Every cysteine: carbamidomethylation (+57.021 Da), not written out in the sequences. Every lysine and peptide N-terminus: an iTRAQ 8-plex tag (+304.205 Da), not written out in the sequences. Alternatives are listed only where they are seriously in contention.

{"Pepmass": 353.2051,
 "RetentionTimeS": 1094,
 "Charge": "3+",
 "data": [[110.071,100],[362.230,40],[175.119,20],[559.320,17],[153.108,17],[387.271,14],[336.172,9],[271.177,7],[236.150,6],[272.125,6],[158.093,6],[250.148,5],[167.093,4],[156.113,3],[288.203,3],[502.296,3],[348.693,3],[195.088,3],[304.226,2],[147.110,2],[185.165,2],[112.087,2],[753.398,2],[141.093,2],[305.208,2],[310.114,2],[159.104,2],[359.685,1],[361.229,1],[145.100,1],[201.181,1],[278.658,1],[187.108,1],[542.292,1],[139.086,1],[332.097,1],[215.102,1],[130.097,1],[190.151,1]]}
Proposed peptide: GHGDVLR (prob. 99%)
Formula: C38[13C]7H76N15[15N]O13 | Mass error: -4.6 ppm | Backbone bonds with an ion: 6 of 6
Assignments: [(110.071, "imm(H)"), (362.230, "b1"), (175.119, "y1"), (559.320, "y5"), (387.271, "y3"), (336.172, "b4^2"), (271.177, "y2-NH3"), (272.125, "int GDV"), (158.093, "y1-NH3"), (250.148, "b2^2"), (167.093, "int HG-CO"), (288.203, "y2"), (502.296, "y4"), (348.693, "y6^2"), (195.088, "int HG"), (112.087, "imm(R-NH3)"), (310.114, "int HGD"), (278.658, "b3^2"), (187.108, "int DV-CO"), (542.292, "y5-NH3"), (215.102, "int DV")]

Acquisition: The sample originates from Capra hircus. Conditions of this sample: strain: Anhui white goat; material: ovary; itraq mix: prepubertal and pubertal ovaries. The proteins had been digested by trypsin. Spectrometer: Q Exactive HF.